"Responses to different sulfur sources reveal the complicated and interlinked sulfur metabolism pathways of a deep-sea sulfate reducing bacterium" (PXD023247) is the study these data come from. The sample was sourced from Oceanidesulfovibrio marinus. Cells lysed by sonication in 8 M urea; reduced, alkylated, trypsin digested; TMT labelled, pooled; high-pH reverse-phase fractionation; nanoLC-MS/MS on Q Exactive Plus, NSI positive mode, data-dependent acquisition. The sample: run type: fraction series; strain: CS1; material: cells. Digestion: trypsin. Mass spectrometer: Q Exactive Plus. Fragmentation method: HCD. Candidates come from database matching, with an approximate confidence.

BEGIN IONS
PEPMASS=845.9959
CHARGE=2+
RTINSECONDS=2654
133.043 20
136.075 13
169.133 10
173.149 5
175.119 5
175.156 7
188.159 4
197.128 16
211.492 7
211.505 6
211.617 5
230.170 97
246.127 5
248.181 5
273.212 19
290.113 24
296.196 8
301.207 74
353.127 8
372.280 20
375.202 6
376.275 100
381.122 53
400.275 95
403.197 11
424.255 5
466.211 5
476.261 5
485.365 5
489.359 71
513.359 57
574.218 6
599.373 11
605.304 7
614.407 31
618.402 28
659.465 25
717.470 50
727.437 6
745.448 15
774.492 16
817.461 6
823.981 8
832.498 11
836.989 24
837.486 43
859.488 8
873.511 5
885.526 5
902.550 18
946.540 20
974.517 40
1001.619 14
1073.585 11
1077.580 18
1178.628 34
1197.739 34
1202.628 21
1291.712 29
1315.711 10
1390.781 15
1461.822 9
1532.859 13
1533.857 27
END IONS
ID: [TMT6plex]-AVLTMNDVELK[TMT6plex] (99%)
Molecular formula: C69[13C]8H133N15[15N]2O22S | Theoretical neutral mass: 1689.9741 Da | Precursor error: +1.9 ppm | Cleavages seen: 10 of 10 | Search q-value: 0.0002 | Taxon: Oceanidesulfovibrio marinus | Order taken from the database: none
Assignments: 376.28 (y1), 230.17 (intact tag), 400.28 (b2), 301.21 (b1), 489.36 (y2), 513.36 (b3), 717.47 (y4), 837.49 (p-NH3^2), 974.52 (b7), 1178.63 (y8), 614.41 (b4), 1291.71 (y9), 618.40 (y3), 836.99 (p-H2O^2), 1202.63 (b9), 946.54 (y6), 372.28 (a2), 273.21 (a1), 1077.58 (y7), 745.45 (b5), 1390.78 (y10), 1073.59 (b8), 832.50 (y5), 1315.71 (b10), 859.49 (b6), 727.44 (b5-H2O), 485.37 (a3)